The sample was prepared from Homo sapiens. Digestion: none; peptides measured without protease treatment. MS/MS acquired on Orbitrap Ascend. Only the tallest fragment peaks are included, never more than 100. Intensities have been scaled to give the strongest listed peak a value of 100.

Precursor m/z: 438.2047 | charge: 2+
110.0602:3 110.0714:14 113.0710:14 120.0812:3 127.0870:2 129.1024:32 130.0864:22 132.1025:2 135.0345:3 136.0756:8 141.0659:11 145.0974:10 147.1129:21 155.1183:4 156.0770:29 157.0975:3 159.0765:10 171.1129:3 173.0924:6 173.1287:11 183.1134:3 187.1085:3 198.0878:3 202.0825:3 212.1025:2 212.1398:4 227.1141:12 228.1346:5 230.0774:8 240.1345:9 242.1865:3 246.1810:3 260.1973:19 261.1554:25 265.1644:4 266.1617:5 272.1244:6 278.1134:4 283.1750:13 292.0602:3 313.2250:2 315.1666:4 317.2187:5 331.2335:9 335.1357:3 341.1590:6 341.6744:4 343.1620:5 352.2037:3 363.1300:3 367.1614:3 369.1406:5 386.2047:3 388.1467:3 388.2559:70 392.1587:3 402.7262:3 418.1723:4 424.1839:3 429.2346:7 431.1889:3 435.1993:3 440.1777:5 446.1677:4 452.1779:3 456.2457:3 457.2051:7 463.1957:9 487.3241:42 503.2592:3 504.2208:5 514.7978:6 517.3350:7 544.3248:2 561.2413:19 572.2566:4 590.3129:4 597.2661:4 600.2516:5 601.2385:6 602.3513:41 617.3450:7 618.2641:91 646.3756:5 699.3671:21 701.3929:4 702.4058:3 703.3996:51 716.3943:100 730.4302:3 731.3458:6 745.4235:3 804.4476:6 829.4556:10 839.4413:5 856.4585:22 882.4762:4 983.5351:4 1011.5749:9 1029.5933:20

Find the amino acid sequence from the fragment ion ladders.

The precursor ion (m/z 438.2047, charge 2+) has a neutral mass of 874.395 Da.

y ions read from the C-terminal end; the starting point is water plus a proton (19.018):
y1 156.0770: +137.0592 = H
y2 227.1141: +71.0371 = A
y3 341.1590: +114.0449 = N
y4 504.2208: +163.0618 = Y
y5 561.2413: +57.0205 = G
y6 618.2641: +57.0228 = G
y7 731.3458: +113.0817 = L/I
Step from the last y ion to MH+: 144.06 = possibly G + S

The steps fix {144.06}LGGYNAH, where a mass stands for residues that they leave open. Leu and Ile weigh the same, so both are written L.

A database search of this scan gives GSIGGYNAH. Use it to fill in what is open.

144.06: GS, 144.053 by calculation
Peptide mass: 874.393 Da (calculated).

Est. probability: 99%
Assigned peaks: 618.2641 is y6; 156.0770 is y1; 561.2413 is y5; 110.0714 is Imm-H; 227.1141 is y2; 240.1345 is b3-H2O; 136.0756 is Imm-Y; 341.1590 is y3; 601.2385 is y6-NH3; 731.3458 is y7; 504.2208 is y4; 315.1666 is b4
Probably mixed in: GTNDVGALK (2+), giving 147.1129 is y1; 159.0765 is b2; 260.1973 is y2; 331.2335 is y3; 388.1467 is b4; 388.2559 is y4; 487.3241 is y5; 602.3513 is y6; 716.3943 is y7